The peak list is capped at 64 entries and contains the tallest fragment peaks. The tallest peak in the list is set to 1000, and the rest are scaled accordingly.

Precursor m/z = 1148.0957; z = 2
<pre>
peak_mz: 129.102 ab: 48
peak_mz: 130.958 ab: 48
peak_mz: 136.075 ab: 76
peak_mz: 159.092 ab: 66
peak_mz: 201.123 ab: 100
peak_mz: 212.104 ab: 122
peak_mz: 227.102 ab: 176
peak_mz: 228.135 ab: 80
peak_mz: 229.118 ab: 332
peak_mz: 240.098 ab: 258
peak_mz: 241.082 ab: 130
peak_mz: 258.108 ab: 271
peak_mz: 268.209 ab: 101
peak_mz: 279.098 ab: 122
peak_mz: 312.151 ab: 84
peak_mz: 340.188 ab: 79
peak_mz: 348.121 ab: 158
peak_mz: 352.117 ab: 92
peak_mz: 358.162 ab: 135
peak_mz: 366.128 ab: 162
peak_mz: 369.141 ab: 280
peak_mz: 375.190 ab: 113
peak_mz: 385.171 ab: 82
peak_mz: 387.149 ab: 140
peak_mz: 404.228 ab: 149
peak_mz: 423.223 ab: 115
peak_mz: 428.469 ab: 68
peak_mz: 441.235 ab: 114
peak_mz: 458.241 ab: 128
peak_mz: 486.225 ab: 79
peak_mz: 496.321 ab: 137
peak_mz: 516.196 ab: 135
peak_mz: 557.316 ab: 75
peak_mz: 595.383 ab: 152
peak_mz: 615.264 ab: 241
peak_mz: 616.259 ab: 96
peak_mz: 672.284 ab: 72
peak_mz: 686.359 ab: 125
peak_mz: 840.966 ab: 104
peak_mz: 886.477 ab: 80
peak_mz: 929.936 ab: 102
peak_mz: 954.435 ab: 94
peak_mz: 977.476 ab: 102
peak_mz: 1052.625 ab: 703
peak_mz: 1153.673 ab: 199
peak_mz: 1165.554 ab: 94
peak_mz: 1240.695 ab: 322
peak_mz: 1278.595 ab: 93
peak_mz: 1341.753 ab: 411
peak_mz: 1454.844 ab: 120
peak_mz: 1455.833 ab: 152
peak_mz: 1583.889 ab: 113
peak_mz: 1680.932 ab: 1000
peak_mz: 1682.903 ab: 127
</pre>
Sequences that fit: {"VEEQEPELTSTPNFVVEVIK(+8.01)": "99%"}
PTMs: a heavy SILAC label on K20; Chemical formula: C96[13C]6H163N21[15N]2O36; Theoretical neutral mass: 2294.1773 Da; Error: -0.2 ppm; Bond coverage: 13 of 19; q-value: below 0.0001; Protein: Complement component 1 Q subcomponent-binding protein, mitochondrial (C1QBP, Q07021); Position in protein: 155-174
Annotated peaks: 201.123 [a2], 212.104 [int(PN)], 227.102 [int(EP)], 229.118 [b2], 240.098 [int(EQ-H2O)], 258.108 [int(EQ)], 268.209 [y2], 340.188 [int(PEL)], 358.162 [b3], 369.141 [int(EEQ-H2O)], 387.149 [int(EEQ)], 441.235 [int(PELT)], 458.241 [int(PNFV)], 486.225 [b4], 496.321 [y4], 516.196 [int(EEQE)], 595.383 [y5], 615.264 [b5], 840.966 [y15++], 954.435 [b8], 1052.625 [y9], 1153.673 [y10], 1240.695 [y11], 1341.753 [y12], 1454.844 [y13], 1583.889 [y14], 1680.932 [y15]

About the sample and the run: Sample organism: Homo sapiens. Recorded for this sample: strain: PC-3; material: cells; extract: streptavidin pull-down of APEX-biotinylated proteins; silac mix: light empty-vector APEX control and heavy APEX-G3BP1. Proteolysis was carried out with trypsin. The instrument in this experiment was Orbitrap Fusion Lumos; ions were fragmented by HCD.